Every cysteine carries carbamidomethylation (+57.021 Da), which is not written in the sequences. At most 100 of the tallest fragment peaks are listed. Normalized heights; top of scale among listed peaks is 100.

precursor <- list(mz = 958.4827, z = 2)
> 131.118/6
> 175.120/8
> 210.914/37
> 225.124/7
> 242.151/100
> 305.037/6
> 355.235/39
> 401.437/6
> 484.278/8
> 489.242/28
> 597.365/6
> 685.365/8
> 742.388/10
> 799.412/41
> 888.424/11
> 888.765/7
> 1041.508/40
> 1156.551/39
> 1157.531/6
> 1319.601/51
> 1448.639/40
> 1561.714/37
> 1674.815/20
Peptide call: IQILEYDNQGGPVGAADR, 99%
Formula: C82H130N24O29
Theoretical neutral mass: 1914.9436 Da
Mass error: +3.8 ppm
Bond coverage: 11 of 17
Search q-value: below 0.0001
Protein's organism: Brucella abortus
Order not shown by the fragments: I1-Q2, N8-Q9, P12-V13, G14-D17
Identified fragments:
b2	242.151
y13	1319.601
y9	799.412
y14	1448.639
y11	1041.508
y12	1156.551
b3	355.235
y15	1561.714
y5	489.242
y16	1674.815
y8	742.388
y1	175.120
internal QILE	484.278
y7	685.365
b2-NH3	225.124
b5	597.365

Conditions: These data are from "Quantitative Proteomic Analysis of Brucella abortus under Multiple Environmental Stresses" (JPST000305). Sample from Brucella abortus. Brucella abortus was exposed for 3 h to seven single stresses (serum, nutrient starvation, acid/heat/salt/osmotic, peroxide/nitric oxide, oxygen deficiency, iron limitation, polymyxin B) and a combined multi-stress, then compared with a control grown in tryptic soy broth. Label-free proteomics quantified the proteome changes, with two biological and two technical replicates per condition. Experimental condition: strain: 104-M; material: cells. Protein digestion was performed with trypsin. Note that the instrument was Q Exactive.